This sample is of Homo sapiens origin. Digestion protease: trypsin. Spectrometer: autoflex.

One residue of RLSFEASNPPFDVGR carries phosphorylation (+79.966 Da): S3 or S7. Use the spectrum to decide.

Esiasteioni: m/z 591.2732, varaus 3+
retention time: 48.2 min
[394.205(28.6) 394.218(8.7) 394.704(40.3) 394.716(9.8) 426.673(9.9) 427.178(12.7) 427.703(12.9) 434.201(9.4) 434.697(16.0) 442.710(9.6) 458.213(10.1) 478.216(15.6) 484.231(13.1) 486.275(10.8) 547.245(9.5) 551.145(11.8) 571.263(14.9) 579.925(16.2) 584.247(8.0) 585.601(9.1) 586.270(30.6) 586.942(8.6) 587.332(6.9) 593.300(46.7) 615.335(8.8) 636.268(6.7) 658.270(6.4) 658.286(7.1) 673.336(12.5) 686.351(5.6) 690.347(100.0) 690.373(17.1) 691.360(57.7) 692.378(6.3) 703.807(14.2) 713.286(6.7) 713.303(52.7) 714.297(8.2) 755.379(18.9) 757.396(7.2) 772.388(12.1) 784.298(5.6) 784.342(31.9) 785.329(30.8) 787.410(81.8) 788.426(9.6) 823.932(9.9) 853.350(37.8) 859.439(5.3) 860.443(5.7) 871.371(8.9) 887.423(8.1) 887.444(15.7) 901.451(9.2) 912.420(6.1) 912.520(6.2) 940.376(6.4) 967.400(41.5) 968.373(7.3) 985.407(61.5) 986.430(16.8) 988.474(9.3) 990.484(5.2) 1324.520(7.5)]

The fragment evidence, b5 at 713.303, b6 at 784.342 and y9 at 988.474, agrees with S3 but not with S7. The location is S3: RLS[Phospho]FEASNPPFDVGR.

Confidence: high, 99%
Peak identities: 593.30 is y5 | 690.35 is y6 | 787.41 is y7 | 394.21 is y7(2+) | 901.45 is y8 | 988.47 is y9 | 713.30 is b5 | 784.34 is b6 | 871.37 is b7 | 985.41 is b8 | 673.34 is y6-17 | 442.71 is y8-17(2+) | 586.27 is y11-17(2+) | 486.28 is b4-98 | 615.34 is b5-98 | 686.35 is b6-98 | 853.35 is b7-18 | 427.18 is b7-18(2+) | 887.44 is b8-98 | 967.40 is b8-18 | 968.37 is b8-17 | 585.60 is parent-17(3+)